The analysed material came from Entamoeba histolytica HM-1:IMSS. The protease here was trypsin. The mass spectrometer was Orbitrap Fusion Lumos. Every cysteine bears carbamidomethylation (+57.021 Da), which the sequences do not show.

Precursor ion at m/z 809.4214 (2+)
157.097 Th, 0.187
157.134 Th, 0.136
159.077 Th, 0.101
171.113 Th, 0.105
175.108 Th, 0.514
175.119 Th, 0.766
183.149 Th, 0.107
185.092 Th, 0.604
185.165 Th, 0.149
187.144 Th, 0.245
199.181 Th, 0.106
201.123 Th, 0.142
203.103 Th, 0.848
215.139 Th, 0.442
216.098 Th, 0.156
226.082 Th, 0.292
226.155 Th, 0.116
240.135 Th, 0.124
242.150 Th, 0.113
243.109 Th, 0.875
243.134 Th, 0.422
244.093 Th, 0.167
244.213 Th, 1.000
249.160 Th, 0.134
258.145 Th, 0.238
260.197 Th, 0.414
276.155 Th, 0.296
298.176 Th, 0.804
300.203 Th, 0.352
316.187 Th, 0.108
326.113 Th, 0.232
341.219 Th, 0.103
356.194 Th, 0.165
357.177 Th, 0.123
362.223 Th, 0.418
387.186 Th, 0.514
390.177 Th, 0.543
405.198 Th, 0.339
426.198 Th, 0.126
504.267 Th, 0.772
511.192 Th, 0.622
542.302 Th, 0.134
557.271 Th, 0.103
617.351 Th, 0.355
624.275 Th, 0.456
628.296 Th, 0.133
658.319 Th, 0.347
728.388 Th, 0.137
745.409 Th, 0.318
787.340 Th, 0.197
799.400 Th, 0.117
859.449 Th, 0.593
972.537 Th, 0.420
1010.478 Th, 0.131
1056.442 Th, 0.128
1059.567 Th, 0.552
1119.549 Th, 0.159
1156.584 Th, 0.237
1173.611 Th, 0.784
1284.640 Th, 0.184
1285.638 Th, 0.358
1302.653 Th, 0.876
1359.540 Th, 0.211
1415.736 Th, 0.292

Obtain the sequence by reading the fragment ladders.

The neutral mass of the precursor (m/z 809.4214, 2+) is 1616.828 Da.

Starting from water plus a proton (19.018), the y series reads from the C-terminus:
y2 276.155: +257.137 = possibly E + K, or R + T (order not shown)
y3 405.198: +129.043 = E
y4 504.267: +99.069 = V
y5 617.351: +113.084 = L/I
y6 745.409: +128.058 = Q
y7 859.449: +114.040 = N
y8 972.537: +113.088 = L/I
y9 1059.567: +87.030 = S
y10 1173.611: +114.044 = N
y11 1302.653: +129.042 = E
y12 1415.736: +113.083 = L/I
The whole peptide (MH+) lies 202.10 above the last y ion, matching tentatively T + T

For the b series, read from the N-terminus and start from a proton (1.007):
b2 203.103: +202.096 = possibly A + M, or T + T (order not shown)
b3 316.187: +113.084 = L/I

What the steps support is [202.096]LENSLNQLVE[257.137]; they leave the rest open. L stands for leucine or isoleucine, which have the same mass.

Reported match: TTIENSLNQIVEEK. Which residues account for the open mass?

TT accounts for the 202.096 gap (calc. 202.095).
EK accounts for the 257.137 gap (calc. 257.138).
Peptide mass: 1616.826 Da (calculated).

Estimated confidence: 0.99
Ion assignments: 276.16 [y2 +EK], 405.20 [y3 +E], 504.27 [y4 +V], 617.35 [y5 +I], 745.41 [y6 +Q], 859.45 [y7 +N], 972.54 [y8 +L], 1059.57 [y9 +S], 1173.61 [y10 +N], 1302.65 [y11 +E], 1415.74 [y12 +I], 203.10 [b2 +TT], 316.19 [b3 +I], 258.15 [y2-H2O], 387.19 [y3-H2O], 728.39 [y6-NH3], 1156.58 [y10-NH3], 1284.64 [y11-H2O], 1285.64 [y11-NH3], 185.09 [b2-H2O], 298.18 [b3-H2O], 628.30 [b6-H2O], 175.11 [a2], 187.14 [internal TI-CO], 201.12 [internal SL], 215.14 [internal TI], 216.10 [internal EN-CO], 226.08 [internal EN-H2O], 242.15 [internal QI], 243.11 [internal NQ], 243.13 [internal IE], 244.09 [internal EN], 341.22 [internal QIV], 356.19 [internal LNQ], 357.18 [internal IEN]